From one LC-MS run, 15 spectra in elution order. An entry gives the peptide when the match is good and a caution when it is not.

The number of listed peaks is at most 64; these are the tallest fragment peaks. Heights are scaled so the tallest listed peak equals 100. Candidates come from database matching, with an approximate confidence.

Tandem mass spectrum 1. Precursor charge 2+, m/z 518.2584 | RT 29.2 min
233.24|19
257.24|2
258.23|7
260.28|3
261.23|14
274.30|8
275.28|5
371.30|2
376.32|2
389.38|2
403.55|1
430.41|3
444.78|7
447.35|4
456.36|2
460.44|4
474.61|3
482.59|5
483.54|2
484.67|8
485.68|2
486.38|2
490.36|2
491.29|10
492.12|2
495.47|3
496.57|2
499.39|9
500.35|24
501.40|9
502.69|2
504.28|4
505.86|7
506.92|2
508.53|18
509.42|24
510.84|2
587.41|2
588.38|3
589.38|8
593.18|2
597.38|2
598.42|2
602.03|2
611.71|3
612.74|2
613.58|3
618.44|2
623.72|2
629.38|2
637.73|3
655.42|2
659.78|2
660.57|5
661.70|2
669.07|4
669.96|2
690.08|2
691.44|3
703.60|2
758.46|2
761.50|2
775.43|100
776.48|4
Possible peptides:
1) FLN[Deamidated]AENAQK, 0.99
Modified residues: deamidation on N3; Chemical formula: C45H70N12O16; Bond coverage: 6 of 8
Annotated peaks:
  233.24 a2
  258.23 y2-NH3
  261.23 b2
  275.28 y2
  376.32 b3
  444.78 y8^2+
  447.35 b4
  460.44 y4
  509.42 precursor-H2O^2+
  589.38 y5
  775.43 y7
  776.48 y7 M+1

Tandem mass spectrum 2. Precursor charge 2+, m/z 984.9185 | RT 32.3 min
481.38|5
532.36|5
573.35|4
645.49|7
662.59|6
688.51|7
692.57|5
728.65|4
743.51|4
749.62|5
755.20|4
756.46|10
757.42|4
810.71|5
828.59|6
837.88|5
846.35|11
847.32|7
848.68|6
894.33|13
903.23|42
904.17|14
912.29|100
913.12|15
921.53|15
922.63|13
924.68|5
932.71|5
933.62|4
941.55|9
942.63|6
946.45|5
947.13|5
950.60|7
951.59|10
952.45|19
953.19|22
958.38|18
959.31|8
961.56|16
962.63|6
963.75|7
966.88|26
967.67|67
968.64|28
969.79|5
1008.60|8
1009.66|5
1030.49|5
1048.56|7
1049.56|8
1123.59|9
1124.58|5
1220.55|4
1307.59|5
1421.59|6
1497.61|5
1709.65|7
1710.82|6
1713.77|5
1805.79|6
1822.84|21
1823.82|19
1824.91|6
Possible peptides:
1) ALASETN[Deamidated]GTDSN[Deamidated]GSNSSNIQ, 0.95
Modified residues: deamidation on N7 and deamidation on N12; Chemical formula: C75H121N23O39; Bond coverage: 12 of 19
Annotated peaks:
  573.35 b6
  645.49 y6-NH3
  688.51 b7
  828.59 b9-H2O
  846.35 b9
  847.32 b9 M+1
  921.53 y9
  961.56 b10
  962.63 b10 M+1
  1008.60 y10
  1009.66 y10 M+1
  1030.49 b11-H2O
  1048.56 b11
  1123.59 y11
  1124.58 y11 M+1
  1220.55 b13
  1307.59 b14
  1421.59 b15
  1497.61 y15
  1709.65 b18
  1710.82 b18 M+1
  1713.77 y17
  1805.79 b19-NH3
  1822.84 b19
  1823.82 b19 M+1

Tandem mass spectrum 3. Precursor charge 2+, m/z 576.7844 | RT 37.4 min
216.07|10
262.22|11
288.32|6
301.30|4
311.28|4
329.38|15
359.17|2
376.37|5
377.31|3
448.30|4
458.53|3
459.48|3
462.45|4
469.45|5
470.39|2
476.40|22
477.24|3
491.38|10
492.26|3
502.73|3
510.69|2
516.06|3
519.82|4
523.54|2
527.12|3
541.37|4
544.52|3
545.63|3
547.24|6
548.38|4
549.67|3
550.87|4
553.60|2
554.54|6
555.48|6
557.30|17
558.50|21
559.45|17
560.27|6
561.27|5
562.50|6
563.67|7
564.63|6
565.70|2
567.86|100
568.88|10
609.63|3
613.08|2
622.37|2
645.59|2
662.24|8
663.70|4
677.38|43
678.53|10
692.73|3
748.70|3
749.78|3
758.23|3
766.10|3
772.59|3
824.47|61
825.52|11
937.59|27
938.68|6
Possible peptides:
1) NTLFVSN[Deamidated]NSR, 0.55
2) NTLFVSNN[Deamidated]SR, 0.40
Same sequence; the site is what is uncertain.
Annotated peaks (first sequence):
  216.07 b2
  262.22 y2
  301.30 a3
  311.28 b3-H2O
  329.38 b3
  376.37 y3
  448.30 a4
  476.40 b4
  477.24 b4 M+1
  491.38 y4
  492.26 y4 M+1
  557.30 b5-H2O
  558.50 b5-NH3
  567.86 precursor-H2O^2+
  662.24 b6
  677.38 y6
  678.53 y6 M+1
  824.47 y7
  825.52 y7 M+1
  937.59 y8
  938.68 y8 M+1

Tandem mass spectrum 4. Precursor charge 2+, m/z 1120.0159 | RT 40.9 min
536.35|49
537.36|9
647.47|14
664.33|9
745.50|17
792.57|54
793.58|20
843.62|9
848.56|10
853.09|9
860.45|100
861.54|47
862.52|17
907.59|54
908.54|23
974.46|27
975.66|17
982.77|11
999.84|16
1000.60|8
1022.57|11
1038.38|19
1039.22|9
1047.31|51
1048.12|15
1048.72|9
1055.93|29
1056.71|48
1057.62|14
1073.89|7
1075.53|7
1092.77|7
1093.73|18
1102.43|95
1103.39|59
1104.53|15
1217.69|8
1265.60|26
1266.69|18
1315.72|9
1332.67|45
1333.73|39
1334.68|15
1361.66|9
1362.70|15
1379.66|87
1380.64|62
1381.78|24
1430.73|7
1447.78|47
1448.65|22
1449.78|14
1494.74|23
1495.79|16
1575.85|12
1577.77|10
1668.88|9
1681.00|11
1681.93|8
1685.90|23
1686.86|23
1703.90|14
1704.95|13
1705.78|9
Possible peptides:
1) KLGEMWN[Deamidated]NTAADDKQPYEK, 0.98
Modified residues: deamidation on N7; Chemical formula: C97H147N25O34S; Bond coverage: 9 of 18
Annotated peaks:
  536.35 y4
  537.36 y4 M+1
  647.47 y5-NH3
  664.33 y5
  745.50 b6
  792.57 y6
  793.58 y6 M+1
  860.45 b7
  861.54 b7 M+1
  907.59 y7
  908.54 y7 M+1
  974.46 b8
  975.66 b8 M+1
  1022.57 y8
  1047.31 b18^2+ or y18-H2O^2+
  1093.73 y9
  1217.69 b11
  1265.60 y11
  1266.69 y11 M+1
  1315.72 b12-NH3
  1332.67 b12
  1333.73 b12 M+1
  1361.66 y12-H2O
  1362.70 y12-NH3
  1379.66 y12
  1380.64 y12 M+1
  1430.73 b13-NH3
  1447.78 b13
  1448.65 b13 M+1
  1494.74 y13
  1495.79 y13 M+1
  1575.85 b14
  1685.90 b15-H2O
  1703.90 b15
  1704.95 b15 M+1

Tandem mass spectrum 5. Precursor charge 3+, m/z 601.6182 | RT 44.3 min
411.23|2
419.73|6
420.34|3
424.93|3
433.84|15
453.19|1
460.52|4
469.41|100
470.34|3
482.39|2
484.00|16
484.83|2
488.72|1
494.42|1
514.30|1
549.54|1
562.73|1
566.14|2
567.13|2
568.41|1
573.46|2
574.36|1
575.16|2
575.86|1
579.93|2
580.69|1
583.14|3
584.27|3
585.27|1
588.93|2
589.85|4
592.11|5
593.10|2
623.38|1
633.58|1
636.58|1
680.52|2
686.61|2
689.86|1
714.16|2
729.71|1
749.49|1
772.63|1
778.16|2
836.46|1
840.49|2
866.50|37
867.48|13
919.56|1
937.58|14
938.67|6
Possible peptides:
1) GVHAEEGWPN[Deamidated]SAYGVTK, 0.90
Modified residues: deamidation on N10; Chemical formula: C80H115N21O27; Bond coverage: 2 of 16
Annotated peaks:
  424.93 b8-H2O^2+
  433.84 b8^2+
  469.41 y9^2+
  482.39 b9^2+
  840.49 y8
  866.50 b8
  867.48 b8 M+1
  937.58 y9
  938.67 y9 M+1

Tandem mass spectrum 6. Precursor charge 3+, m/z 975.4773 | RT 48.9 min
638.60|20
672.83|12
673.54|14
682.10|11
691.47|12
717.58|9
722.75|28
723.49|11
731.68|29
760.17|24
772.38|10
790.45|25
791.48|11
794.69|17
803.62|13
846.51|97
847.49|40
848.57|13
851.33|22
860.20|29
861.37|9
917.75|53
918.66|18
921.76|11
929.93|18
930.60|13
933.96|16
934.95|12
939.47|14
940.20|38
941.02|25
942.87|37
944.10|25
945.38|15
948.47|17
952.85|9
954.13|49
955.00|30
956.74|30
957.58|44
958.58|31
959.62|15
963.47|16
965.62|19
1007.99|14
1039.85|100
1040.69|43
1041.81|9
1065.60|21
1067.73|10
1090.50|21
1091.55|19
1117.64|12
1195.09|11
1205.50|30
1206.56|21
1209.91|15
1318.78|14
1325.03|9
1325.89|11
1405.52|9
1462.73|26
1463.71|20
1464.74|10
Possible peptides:
1) RLGQHVVGM[Oxidation]APLSVGSLDDEPGGETETR picked at isotope +1, 0.95
Modified residues: oxidation on M9; Chemical formula: C121H199N37O45S; Bond coverage: 13 of 27
Annotated peaks:
  638.60 b12^2+
  682.10 b13^2+
  691.47 b6
  731.68 b14^2+ or y14^2+
  760.17 b15^2+
  790.45 b7
  791.48 b7 M+1
  803.62 b16^2+
  846.51 y8
  860.20 b17^2+
  917.75 b18^2+
  929.93 y18^2+
  965.62 y19^2+
  1039.85 b20^2+
  1065.60 b10
  1067.73 y21^2+
  1090.50 y10
  1205.50 y11
  1206.56 y11 M+1
  1209.91 b24^2+
  1405.52 y13
  1462.73 y14
  1463.71 y14 M+1

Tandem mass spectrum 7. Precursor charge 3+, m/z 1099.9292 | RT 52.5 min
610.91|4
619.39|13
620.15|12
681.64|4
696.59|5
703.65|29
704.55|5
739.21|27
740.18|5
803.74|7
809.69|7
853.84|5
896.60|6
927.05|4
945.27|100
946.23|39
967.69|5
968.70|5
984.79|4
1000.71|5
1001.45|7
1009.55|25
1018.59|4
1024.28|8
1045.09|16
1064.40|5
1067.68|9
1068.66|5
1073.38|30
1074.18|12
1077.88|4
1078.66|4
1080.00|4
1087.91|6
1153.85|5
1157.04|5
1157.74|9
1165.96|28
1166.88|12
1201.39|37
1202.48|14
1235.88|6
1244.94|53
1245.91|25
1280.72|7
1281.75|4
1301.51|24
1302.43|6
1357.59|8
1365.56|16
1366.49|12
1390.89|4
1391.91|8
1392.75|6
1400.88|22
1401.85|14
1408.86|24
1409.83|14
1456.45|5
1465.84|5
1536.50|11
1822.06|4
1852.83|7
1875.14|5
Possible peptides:
1) ILAAQAQLSAQGGAQ[Deamidated]PSVEAPAPPRPTATQLTR, 0.50
2) ILAAQAQLSAQGGAQPSVEAPAPPRPTATQ[Deamidated]LTR, 0.40
Same sequence; the site is what is uncertain.
Annotated peaks (first sequence):
  619.39 y11^2+
  696.59 b7
  703.65 y13^2+
  739.21 y14^2+
  809.69 b8
  945.27 y18^2+
  967.69 b10
  1009.55 y19^2+
  1045.09 y20^2+
  1067.68 a11
  1073.38 y21^2+
  1165.96 y23^2+
  1201.39 y24^2+
  1244.94 y25^2+
  1280.72 b14
  1281.75 b14 M+1
  1301.51 y26^2+
  1365.56 y27^2+
  1536.50 y31^2+
  1822.06 b19

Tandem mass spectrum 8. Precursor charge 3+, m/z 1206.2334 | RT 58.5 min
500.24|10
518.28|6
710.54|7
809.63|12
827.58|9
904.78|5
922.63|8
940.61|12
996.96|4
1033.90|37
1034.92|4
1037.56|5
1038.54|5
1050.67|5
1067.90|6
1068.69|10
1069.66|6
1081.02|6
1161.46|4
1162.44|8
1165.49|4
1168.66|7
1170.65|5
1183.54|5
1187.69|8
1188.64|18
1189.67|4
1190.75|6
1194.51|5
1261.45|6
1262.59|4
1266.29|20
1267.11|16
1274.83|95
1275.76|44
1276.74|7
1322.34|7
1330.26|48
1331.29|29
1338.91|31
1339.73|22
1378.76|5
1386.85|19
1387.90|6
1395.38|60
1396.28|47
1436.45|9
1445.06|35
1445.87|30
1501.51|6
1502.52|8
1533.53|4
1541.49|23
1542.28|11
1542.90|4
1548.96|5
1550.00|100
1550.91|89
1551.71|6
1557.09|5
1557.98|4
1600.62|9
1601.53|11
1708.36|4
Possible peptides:
1) EATDTPIVIQPASATETTQLTADSHPSYHTDGFN[Deamidated], 0.50
2) EATDTPIVIQPASATETTQLTADSHPSYHTDGFN picked at isotope +1, 0.15
3) EATDTPIVIQPASATETTQ[Deamidated]LTADSHPSYHTDGFN, 0.10
Annotated peaks (first sequence):
  500.24 b5-H2O
  518.28 b5
  710.54 b7-H2O
  809.63 b8-H2O
  827.58 b8
  922.63 b9-H2O
  940.61 b9
  996.96 y18^2+
  1038.54 y9
  1050.67 b10-H2O
  1068.69 b10
  1069.66 b10 M+1
  1266.29 y24-H2O^2+
  1274.83 y24^2+
  1338.91 b26^2+
  1386.85 y26-H2O^2+
  1395.38 y26^2+
  1436.45 y27-H2O^2+
  1445.06 y27^2+
  1541.49 y29-H2O^2+
  1550.00 y14 or y29^2+
  1600.62 y30^2+

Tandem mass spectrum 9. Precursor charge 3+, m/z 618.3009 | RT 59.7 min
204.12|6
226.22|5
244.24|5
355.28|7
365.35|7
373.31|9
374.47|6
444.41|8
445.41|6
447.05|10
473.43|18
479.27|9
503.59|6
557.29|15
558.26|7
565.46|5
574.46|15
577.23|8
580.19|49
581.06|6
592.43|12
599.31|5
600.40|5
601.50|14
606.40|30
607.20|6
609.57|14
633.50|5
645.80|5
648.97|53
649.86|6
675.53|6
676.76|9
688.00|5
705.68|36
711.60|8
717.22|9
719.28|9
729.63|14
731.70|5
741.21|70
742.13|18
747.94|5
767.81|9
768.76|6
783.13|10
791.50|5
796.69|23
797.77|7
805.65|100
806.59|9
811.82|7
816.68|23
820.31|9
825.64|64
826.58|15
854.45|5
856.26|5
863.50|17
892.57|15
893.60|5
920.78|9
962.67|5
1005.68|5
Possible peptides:
1) DKEALGSFIYHLC[Carbamidomethyl]N[Deamidated]GK, 0.99
Modified residues: carbamidomethylation on C13 and deamidation on N14; Chemical formula: C82H125N21O26S; Bond coverage: 13 of 15
Annotated peaks:
  204.12 y2
  226.22 b2-H2O
  244.24 b2
  355.28 b3-H2O
  365.35 y6^2+
  373.31 b3
  444.41 b4
  447.05 y7^2+
  479.27 y4
  503.59 y8^2+
  557.29 b5
  558.26 b5 M+1
  577.23 y9^2+
  580.19 y15^3+
  592.43 y5
  648.97 y11^2+
  688.00 b12^2+
  705.68 y12^2+
  741.21 y13^2+
  767.81 b13^2+
  796.69 y14-H2O^2+
  805.65 y14^2+
  816.68 b14-H2O^2+
  825.64 b14^2+
  892.57 y7
  893.60 y7 M+1
  1005.68 y8

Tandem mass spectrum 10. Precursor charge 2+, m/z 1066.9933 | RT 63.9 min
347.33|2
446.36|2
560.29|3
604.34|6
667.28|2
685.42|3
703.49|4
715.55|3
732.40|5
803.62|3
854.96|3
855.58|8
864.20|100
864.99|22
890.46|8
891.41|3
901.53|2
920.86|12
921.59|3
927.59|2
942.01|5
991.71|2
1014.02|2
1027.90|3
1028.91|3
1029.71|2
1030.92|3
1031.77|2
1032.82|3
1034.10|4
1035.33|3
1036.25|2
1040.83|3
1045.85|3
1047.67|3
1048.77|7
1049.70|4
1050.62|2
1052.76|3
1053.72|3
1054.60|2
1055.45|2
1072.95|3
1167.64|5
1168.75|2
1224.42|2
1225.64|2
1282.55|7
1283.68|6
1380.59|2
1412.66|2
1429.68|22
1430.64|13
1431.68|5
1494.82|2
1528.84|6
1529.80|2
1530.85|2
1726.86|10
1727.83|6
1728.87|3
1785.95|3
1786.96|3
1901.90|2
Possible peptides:
1) EYIPTVFDN[Deamidated]YSAQSAVDGR, 0.60
2) EYIPTVFDNYSAQSAVDGR picked at isotope +1, 0.20
Deamidation and a 13C precursor both add about 1 Da.
Annotated peaks (first sequence):
  446.36 y4
  685.42 b6-H2O
  703.49 b6
  732.40 y7
  803.62 y8
  864.20 y16^2+
  890.46 y9
  891.41 y9 M+1
  920.86 y17^2+
  1225.64 b10-H2O
  1412.66 y13-H2O
  1430.64 y13
  1431.68 y13 M+1
  1901.90 b17

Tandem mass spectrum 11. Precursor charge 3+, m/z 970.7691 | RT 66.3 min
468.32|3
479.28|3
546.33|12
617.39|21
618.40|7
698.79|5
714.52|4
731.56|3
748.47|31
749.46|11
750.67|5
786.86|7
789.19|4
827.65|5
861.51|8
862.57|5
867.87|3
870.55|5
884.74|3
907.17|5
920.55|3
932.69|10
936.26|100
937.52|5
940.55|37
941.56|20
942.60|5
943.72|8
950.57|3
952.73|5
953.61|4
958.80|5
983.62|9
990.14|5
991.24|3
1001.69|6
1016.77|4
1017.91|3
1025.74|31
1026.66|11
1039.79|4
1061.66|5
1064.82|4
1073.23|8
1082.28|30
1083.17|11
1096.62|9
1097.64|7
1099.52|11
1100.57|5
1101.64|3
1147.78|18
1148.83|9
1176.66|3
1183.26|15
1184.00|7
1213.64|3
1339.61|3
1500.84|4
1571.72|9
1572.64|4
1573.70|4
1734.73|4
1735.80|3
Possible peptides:
1) QEPLGSDSEGVNC[Propionamide]LAYDEAIMAQQDR, 0.70
Annotated peaks:
  468.32 b4
  546.33 y4
  617.39 y5
  618.40 y5 M+1
  748.47 y6
  749.46 y6 M+1
  861.51 y7
  862.57 y7 M+1
  867.87 b16^2+
  932.69 y8
  943.72 b9
  983.62 b10-NH3
  990.14 b18^2+
  1025.74 b19^2+
  1061.66 y9
  1073.23 b20-H2O^2+
  1082.28 b20^2+
  1099.52 b11
  1100.57 b11 M+1
  1147.78 b21^2+
  1176.66 y10
  1183.26 b22^2+
  1213.64 b12
  1339.61 y11
  1500.84 b14
  1571.72 b15
  1572.64 b15 M+1
  1734.73 b16
  1735.80 b16 M+1

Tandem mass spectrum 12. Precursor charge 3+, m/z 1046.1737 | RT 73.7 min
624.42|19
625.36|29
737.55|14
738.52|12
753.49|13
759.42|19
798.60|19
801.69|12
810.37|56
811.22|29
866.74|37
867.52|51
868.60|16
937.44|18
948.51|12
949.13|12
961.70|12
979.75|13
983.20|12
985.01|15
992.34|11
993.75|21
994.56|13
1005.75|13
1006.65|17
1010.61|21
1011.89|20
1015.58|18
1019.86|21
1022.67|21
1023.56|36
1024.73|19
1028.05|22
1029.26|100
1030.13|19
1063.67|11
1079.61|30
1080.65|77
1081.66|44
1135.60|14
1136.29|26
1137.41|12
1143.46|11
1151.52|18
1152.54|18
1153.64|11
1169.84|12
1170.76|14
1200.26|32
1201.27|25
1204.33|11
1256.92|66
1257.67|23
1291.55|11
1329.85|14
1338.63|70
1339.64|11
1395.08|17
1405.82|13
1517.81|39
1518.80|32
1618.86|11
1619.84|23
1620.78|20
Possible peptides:
1) KDVDVQIDQEAYLPEEIAGGVEIYN[Deamidated]GDR, 0.80
Annotated peaks:
  625.36 y5
  759.42 b13^2+
  798.60 b7
  810.37 y15^2+
  866.74 y16^2+
  867.52 y7
  868.60 y7 M+1
  948.51 y17^2+ or y8-H2O
  993.75 b17^2+
  1023.56 y9
  1024.73 y9 M+1
  1029.26 b18^2+
  1080.65 y10
  1081.66 y10 M+1
  1135.60 b21^2+
  1151.52 y11
  1200.26 b22^2+
  1256.92 b23^2+
  1338.63 b24^2+
  1517.81 b13
  1518.80 b13 M+1
  1619.84 y15
  1620.78 y15 M+1

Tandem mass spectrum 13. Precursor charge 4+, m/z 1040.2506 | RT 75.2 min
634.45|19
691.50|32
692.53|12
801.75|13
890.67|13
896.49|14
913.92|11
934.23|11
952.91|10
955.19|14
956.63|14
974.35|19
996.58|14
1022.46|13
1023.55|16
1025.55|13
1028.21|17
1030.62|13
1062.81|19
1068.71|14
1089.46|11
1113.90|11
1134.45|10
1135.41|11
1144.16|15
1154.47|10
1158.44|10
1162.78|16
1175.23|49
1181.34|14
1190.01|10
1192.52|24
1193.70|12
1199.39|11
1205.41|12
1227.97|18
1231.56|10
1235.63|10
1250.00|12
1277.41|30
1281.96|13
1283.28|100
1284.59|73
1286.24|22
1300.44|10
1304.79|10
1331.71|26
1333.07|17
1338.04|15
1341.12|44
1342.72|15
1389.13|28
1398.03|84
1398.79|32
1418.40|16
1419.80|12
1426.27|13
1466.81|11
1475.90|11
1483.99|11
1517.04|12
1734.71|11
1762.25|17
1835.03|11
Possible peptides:
1) IADISQVYTQNAEMRPLGC[Carbamidomethyl]C[Carbamidomethyl]M[Oxidation]ILIGIDEEQGPQVYK picked at isotope +2, 0.50
2) IADISQVYTQNAEM[Oxidation]RPLGC[Carbamidomethyl]C[Carbamidomethyl]MILIGIDEEQGPQVYK picked at isotope +2, 0.35
Same sequence; the site is what is uncertain.
Annotated peaks (first sequence):
  634.45 y5
  691.50 y6
  692.53 y6 M+1
  890.67 b8
  1113.90 y19^2+
  1144.16 y29^3+
  1154.47 b20^2+
  1192.52 y10
  1193.70 y10 M+1
  1227.97 b21^2+
  1284.59 b22^2+
  1304.79 b12
  1341.12 b23^2+
  1398.03 b24^2+
  1426.27 b25^2+
  1475.90 y13
  1762.25 b31^2+

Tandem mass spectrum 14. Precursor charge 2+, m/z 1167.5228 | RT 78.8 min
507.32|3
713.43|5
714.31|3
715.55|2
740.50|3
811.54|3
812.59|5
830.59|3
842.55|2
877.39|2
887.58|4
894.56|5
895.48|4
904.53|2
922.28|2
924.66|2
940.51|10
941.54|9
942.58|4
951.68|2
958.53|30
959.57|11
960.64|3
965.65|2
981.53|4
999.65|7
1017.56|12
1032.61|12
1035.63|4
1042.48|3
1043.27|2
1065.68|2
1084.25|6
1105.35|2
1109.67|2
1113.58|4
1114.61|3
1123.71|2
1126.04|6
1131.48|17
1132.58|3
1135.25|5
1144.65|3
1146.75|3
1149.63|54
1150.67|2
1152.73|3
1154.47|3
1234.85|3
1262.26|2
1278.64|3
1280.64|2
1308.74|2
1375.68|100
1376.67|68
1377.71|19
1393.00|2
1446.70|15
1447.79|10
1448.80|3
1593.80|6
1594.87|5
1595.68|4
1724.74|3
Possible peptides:
1) FM[Oxidation]VQSMFAPPDTSDMEAVWK picked at isotope +1, 0.70
2) FMVQSM[Oxidation]FAPPDTSDMEAVWK picked at isotope +1, 0.20
Same sequence; the site is what is uncertain.
Annotated peaks (first sequence):
  740.50 b6
  887.58 b7
  940.51 b8-H2O
  958.53 b8
  959.57 b8 M+1
  965.65 y8
  1152.73 b10
  1278.64 y11
  1375.68 y12
  1376.67 y12 M+1
  1446.70 y13
  1447.79 y13 M+1
  1593.80 y14
  1594.87 y14 M+1
  1724.74 y15

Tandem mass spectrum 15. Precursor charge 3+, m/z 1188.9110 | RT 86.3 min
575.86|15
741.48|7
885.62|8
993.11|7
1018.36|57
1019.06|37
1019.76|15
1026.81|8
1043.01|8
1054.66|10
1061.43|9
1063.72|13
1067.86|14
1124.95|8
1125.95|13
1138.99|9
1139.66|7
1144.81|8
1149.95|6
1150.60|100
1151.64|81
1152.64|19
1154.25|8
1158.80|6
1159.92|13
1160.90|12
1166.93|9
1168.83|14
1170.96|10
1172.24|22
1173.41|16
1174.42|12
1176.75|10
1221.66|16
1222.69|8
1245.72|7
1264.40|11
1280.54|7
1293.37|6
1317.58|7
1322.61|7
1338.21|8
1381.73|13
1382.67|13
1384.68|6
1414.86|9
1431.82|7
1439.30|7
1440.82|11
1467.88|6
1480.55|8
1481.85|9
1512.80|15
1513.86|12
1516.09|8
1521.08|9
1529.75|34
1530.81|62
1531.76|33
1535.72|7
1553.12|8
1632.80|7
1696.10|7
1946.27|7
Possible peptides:
1) C[Carbamidomethyl]LGELIC[Carbamidomethyl]TLNAAN[Deamidated]VPAGTEVVC[Carbamidomethyl]APPTAYIDFAR, 0.40
2) C[Carbamidomethyl]LGELIC[Carbamidomethyl]TLN[Deamidated]AANVPAGTEVVC[Carbamidomethyl]APPTAYIDFAR, 0.25
Same sequence; the site is what is uncertain.
Annotated peaks (first sequence):
  575.86 y10^2+
  1018.36 y19^2+
  1043.01 b20^2+
  1067.86 y20^2+
  1124.95 y21^2+
  1150.60 y10
  1151.64 y10 M+1
  1221.66 y11
  1222.69 y11 M+1
  1245.72 b11
  1381.73 y12
  1382.67 y12 M+1
  1512.80 b14-H2O
  1513.86 b14-H2O M+1
  1530.81 b14
  1531.76 b14 M+1
  1696.10 b32^2+

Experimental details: The sample was taken from Mus musculus. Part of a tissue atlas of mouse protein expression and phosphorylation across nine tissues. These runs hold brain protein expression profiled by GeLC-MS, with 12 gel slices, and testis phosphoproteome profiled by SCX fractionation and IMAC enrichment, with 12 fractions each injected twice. The proteins underwent trypsin digestion. Data were collected with CID fragmentation on LTQ Orbitrap. MS2 resolution: low (0.5 m/z tolerance).